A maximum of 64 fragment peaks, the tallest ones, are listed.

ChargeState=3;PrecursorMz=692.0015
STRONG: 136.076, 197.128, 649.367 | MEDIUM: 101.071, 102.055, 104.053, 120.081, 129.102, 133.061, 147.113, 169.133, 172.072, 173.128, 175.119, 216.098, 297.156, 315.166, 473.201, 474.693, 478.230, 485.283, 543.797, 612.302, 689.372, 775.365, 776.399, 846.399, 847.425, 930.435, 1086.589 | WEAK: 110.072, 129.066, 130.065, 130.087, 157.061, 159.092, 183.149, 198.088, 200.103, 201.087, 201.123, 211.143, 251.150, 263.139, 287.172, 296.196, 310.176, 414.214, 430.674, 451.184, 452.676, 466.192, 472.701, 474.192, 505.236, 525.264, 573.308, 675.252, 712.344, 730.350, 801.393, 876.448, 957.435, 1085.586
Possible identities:
#1 IHYTGASAEVAQAYSSQYK (99%)
Elemental formula: C92H136N24O31
Monoisotopic mass: 2072.9803 Da
Share of listed intensity explained: 33%
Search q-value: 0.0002
Observed mass: 2072.983 Da
Stretches of unproven order: I1-H2, T4-S7, V10-Q12, S16-Q17
What each peak is: 101.07 is Q immonium; 102.06 is E immonium; 110.07 is H immonium; 129.10 is y1-H2O; 130.09 is y1-NH3; 136.08 is Y immonium; 147.11 is y1; 198.09 is int(GAS-H2O); 216.10 is int(GAS); 251.15 is b2; 263.14 is y4++; 310.18 is y2; 414.21 is b3; 466.19 is int(YSSQ); 525.26 is y4; 612.30 is y5; 712.34 is b7-H2O; 730.35 is b7; 775.37 is y6; 801.39 is b8; 846.40 is y7; 930.44 is b9; 957.44 is y8-NH3

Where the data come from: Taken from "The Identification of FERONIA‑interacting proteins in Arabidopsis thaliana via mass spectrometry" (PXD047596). In terms of species, the sample is from Arabidopsis thaliana. The study aims to identify proteins that interact with the receptor-like kinase FERONIA in Arabidopsis thaliana. Proteins were immunoprecipitated from FER-GFP transgenic plants and compared with a GFP control pull-down by mass spectrometry. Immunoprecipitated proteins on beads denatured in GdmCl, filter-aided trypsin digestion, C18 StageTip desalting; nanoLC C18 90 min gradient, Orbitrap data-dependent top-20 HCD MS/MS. Enzymatic digestion was performed using trypsin. Setup: Q Exactive HF-X, HCD.